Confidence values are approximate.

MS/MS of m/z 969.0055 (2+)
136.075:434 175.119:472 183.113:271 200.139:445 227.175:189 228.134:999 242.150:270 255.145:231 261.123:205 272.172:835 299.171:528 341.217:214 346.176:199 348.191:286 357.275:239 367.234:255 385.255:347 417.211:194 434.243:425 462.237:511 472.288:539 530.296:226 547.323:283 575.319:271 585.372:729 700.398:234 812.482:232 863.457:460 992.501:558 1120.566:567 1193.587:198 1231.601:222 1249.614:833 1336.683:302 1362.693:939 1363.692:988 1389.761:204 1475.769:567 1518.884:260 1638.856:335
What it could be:
  GGIAYLLEQEYDISLPR (high)
Modified residues: none; Cleavages seen: 14 of 16; Neutral mass: 1935.996 Da
Annotation:
* 136.075 = imm. Y
* 175.119 = y1
* 200.139 = a3
* 227.175 = internal LL
* 228.134 = b3
* 242.150 = internal GIA
* 255.145 = y2-NH3
* 272.172 = y2
* 299.171 = b4
* 348.191 = internal IAY
* 385.255 = y3
* 434.243 = a5
* 462.237 = b5
* 472.288 = y4
* 547.323 = a6
* 575.319 = b6
* 585.372 = y5
* 700.398 = y6
* 863.457 = y7
* 992.501 = y8
* 1120.566 = y9
* 1231.601 = y10-H2O
* 1249.614 = y10
* 1362.693 = y11
* 1363.692 = y11 iso1
* 1475.769 = y12
* 1638.856 = y13

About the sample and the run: Proteins were subjected to digestion with trypsin. The mass spectrometer was Q Exactive.